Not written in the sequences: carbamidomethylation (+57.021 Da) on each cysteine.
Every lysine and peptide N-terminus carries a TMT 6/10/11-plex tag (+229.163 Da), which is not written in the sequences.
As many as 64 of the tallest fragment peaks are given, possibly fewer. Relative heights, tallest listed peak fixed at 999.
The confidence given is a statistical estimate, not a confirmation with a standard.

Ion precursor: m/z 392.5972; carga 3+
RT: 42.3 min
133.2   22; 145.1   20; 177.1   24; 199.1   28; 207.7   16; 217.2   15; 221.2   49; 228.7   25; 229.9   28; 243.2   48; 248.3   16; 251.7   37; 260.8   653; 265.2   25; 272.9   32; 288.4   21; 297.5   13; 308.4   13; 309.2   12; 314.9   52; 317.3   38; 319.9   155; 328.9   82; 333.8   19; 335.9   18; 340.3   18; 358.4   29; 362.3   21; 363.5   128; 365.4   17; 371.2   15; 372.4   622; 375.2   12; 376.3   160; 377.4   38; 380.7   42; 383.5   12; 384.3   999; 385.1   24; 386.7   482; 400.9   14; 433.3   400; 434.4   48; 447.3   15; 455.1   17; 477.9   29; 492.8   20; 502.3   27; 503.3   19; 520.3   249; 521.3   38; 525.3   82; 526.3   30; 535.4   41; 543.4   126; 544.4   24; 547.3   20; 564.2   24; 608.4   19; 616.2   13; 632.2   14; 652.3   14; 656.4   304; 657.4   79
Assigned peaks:
376.3	y1
433.3	y2
520.3	y3
260.8	y3(2+)
317.3	y4(2+)
543.4	b3
656.4	b4
328.9	b4(2+)
372.4	b5(2+)
502.3	y3-18
525.3	b3-18
319.9	b4-18(2+)
363.5	b5-18(2+)
386.7	parent-18(3+)
377.4	y1 iso1
434.4	y2 iso1
521.3	y3 iso1
526.3	b3-18 iso1
544.4	b3 iso1
657.4	b4 iso1
Call: LLSLSGK
Posterior probability: 70%
Alternatives: LLSISGK [20%]
Leucine and isoleucine cannot be told apart here.
Measured neutral mass: 1174.770 Da

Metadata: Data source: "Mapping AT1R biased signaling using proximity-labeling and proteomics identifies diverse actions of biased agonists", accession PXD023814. Organism(s): Homo sapiens. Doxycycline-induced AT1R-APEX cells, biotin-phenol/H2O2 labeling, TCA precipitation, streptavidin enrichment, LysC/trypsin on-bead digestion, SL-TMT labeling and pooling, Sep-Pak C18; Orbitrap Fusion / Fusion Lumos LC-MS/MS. The sample: material: cells (streptavidin-enriched proximity-labeled proteins); genotype: doxycycline-inducible AT1R-APEX overexpression; extract: biotin-streptavidin enrichment; method: TMT multiplexed labeling, Orbitrap. Cleavage enzyme: trypsin. Fragmentation was carried out by CID. Fragment masses are of low resolution, good to about 0.5 m/z.